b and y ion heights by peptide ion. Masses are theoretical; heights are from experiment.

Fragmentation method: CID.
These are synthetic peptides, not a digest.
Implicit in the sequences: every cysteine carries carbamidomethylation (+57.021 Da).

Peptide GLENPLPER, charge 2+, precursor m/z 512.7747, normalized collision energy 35
171.113: 15 = b2
175.119: 21 = y1
257.653: 2 = y4(2+)
300.155: 11 = b3
304.162: 3 = y2
306.179: 6 = y5(2+)
363.201: 9 = y6(2+)
401.214: 95 = y3
414.198: 33 = b4
427.722: 43 = y7(2+)
484.264: 20 = y8(2+)
611.351: 100 = y5
624.335: 51 = b6
721.388: 2 = b7
725.394: 42 = y6
850.430: 6 = b8
854.437: 14 = y7

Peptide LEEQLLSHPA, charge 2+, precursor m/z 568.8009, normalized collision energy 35
187.108: 17 = y2
243.134: 22 = b2
324.167: 26 = y3
372.177: 9 = b3
383.216: 1 = y7(2+)
411.199: 66 = y4
447.738: 7 = y8(2+)
475.751: 3 = b8(2+)
500.235: 14 = b4
512.259: 3 = y9(2+)
524.283: 100 = y5
613.319: 38 = b5
637.367: 27 = y6
726.403: 44 = b6
765.425: 17 = y7
813.435: 22 = b7
894.468: 56 = y8
950.494: 36 = b8
1023.511: 4 = y9

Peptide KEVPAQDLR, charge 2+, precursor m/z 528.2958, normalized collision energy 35
175.119: 8 = y1
258.145: 6 = b2
288.203: 96 = y2
350.193: 5 = y6(2+)
357.213: 26 = b3
384.698: 2 = b7(2+)
399.727: 6 = y7(2+)
403.230: 3 = y3
441.240: 1 = b8(2+)
454.266: 3 = b4
464.248: 5 = y8(2+)
602.326: 5 = y5
653.362: 4 = b6
699.378: 91 = y6
768.389: 100 = b7
798.447: 26 = y7
881.473: 5 = b8
927.489: 31 = y8